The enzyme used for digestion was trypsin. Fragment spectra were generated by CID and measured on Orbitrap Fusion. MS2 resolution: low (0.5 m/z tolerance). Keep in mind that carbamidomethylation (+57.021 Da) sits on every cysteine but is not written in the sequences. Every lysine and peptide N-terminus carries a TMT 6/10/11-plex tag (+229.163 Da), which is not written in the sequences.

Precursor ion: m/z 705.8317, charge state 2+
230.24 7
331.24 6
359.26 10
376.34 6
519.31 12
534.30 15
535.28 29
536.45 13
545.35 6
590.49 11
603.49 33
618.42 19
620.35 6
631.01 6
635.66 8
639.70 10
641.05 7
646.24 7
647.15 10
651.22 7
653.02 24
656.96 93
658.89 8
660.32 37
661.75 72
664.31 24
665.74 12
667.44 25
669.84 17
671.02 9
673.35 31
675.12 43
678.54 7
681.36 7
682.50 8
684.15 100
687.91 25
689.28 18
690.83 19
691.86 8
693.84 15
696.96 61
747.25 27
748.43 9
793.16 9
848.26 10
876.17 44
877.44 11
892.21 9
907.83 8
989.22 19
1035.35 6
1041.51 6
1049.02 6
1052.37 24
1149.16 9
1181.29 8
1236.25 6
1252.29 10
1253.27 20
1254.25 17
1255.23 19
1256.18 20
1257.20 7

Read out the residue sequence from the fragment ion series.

For the precursor at m/z 705.8317 in charge state 2+, the neutral mass is 1409.649 Da.

y ladder as read from the C-terminus, with water plus a proton (19.018) as the base:
y? 535.28: +516.26 = a gap of unknown composition
y? 664.31: +129.03 = E
y? 793.16: +128.85 = E
y? 892.21: +99.05 = V
y? 1052.37: +160.16 = C(+57.02)
Going from the last y ion to the whole peptide (MH+): 358.29 = E with the terminal +229.16

From a start of one proton (1.007), the b ions read from the N-terminal end:
b1 359.26: +358.25 = E with the terminal +229.16
b2 519.31: +160.05 = C(+57.02)
b3 618.42: +99.11 = V
b4 747.25: +128.83 = E
b5 876.17: +128.92 = E
b6 989.22: +113.05 = L/I
b8 1236.25: +247.03 = a gap consistent with C(+57.02) + S
Taking water and the last b ion from MH+ leaves 156.40 = R

Combined: ECVEEL[247.03]R. These steps give only the mass of each gap. L is written for L/I.

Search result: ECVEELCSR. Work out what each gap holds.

247.03: C[+57.0215]S, 247.063 by calculation
Total: 1409.648 Da calculated, 1409.649 Da from the precursor.

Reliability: 0.99
What each peak is: a1 (331.24); b1 (359.26); b2 (519.31); y4 (535.28); y4+i (536.45); b3 (618.42); y5-H2O (646.24); y5-NH3 (647.15); y5 (664.31); p-H2O(2+) (696.96); b4 (747.25); b4+i (748.43); y6 (793.16); b5 (876.17); y7 (892.21); b6 (989.22); y8-NH3 (1035.35); y8 (1052.37); b8 (1236.25)